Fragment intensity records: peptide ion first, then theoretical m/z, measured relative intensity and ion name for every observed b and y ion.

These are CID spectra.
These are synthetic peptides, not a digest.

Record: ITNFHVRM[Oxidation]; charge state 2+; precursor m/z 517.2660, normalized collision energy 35
  166.053 | 17 = y1
  215.139 | 11 = b2
  279.644 | 8 = y4^2
  322.154 | 41 = y2
  329.182 | 9 = b3
  353.179 | 5 = y5^2
  410.200 | 86 = y6^2
  421.223 | 50 = y3
  434.743 | 35 = b7^2
  460.724 | 100 = y7^2
  476.250 | 39 = b4
  558.282 | 61 = y4
  613.309 | 44 = b5
  705.350 | 28 = y5
  712.378 | 29 = b6
  819.393 | 32 = y6
  868.479 | 29 = b7
  920.441 | 5 = y7

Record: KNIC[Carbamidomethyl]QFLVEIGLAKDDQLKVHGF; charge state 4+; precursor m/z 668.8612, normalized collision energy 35
  459.235 | 1 = y4
  472.253 | 2 = y8^2
  476.593 | 2 = y13^3
  502.273 | 1 = b8^2
  514.288 | 3 = y14^3
  557.302 | 2 = y15^3
  566.795 | 3 = b9^2
  577.315 | 1 = b15^3
  587.330 | 2 = y5
  590.325 | 1 = y16^3
  593.814 | 1 = y10^2
  623.337 | 2 = b10^2
  628.019 | 2 = y17^3
  629.333 | 4 = y11^2
  644.318 | 2 = b5
  651.847 | 2 = b11^2
  685.875 | 2 = y12^2
  714.386 | 19 = y13^2
  770.928 | 9 = y14^2
  771.759 | 3 = b20^3
  773.072 | 2 = y20^3
  791.387 | 3 = b6
  810.767 | 1 = y21^3
  817.446 | 4 = b21^3
  828.473 | 1 = y7
  835.449 | 5 = y15^2
  836.453 | 100 = b22^3
  848.781 | 8 = y22^3
  865.469 | 3 = b15^2
  884.983 | 9 = y16^2
  904.471 | 4 = b7
  922.982 | 2 = b16^2
  941.525 | 2 = y17^2
  1003.539 | 2 = b8
  1015.060 | 1 = y18^2
  1132.582 | 3 = b9
  1159.104 | 2 = y20^2

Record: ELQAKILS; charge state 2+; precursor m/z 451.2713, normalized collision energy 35
  219.134 | 27 = y2
  243.134 | 9 = b2
  330.208 | 26 = y6^2
  332.218 | 23 = y3
  371.193 | 12 = b3
  386.750 | 7 = y7^2
  398.750 | 1 = b7^2
  442.230 | 100 = b4
  460.313 | 46 = y4
  531.350 | 61 = y5
  570.325 | 3 = b5
  659.409 | 25 = y6
  683.409 | 5 = b6

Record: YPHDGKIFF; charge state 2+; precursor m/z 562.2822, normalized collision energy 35
  313.155 | 3 = y2
  349.666 | 4 = b6^2
  398.182 | 2 = b3
  432.224 | 100 = y7^2
  479.743 | 10 = b8^2
  480.751 | 2 = y8^2
  513.209 | 2 = b4
  554.334 | 5 = y4
  611.355 | 4 = y5
  726.382 | 4 = y6
  811.410 | 1 = b7
  863.441 | 1 = y7
  958.478 | 1 = b8

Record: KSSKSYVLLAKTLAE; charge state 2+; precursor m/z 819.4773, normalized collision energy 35
  332.182 | 1 = y3
  431.261 | 8 = b4
  433.229 | 3 = y4
  518.293 | 1 = b5
  539.319 | 1 = b10^2
  560.834 | 1 = y10^2
  561.324 | 15 = y5
  603.366 | 7 = b11^2
  604.350 | 1 = y11^2
  632.361 | 24 = y6
  653.890 | 29 = b12^2
  668.398 | 3 = y12^2
  681.357 | 8 = b6
  710.432 | 73 = b13^2
  711.914 | 9 = y13^2
  745.445 | 100 = y7
  755.430 | 30 = y14^2
  780.425 | 20 = b7
  858.529 | 15 = y8
  893.509 | 27 = b8
  957.598 | 8 = y9
  1006.593 | 42 = b9
  1077.630 | 36 = b10
  1120.661 | 7 = y10
  1205.725 | 17 = b11
  1207.693 | 11 = y11
  1306.773 | 3 = b12
  1335.788 | 1 = y12
  1422.820 | 2 = y13
  1509.852 | 2 = y14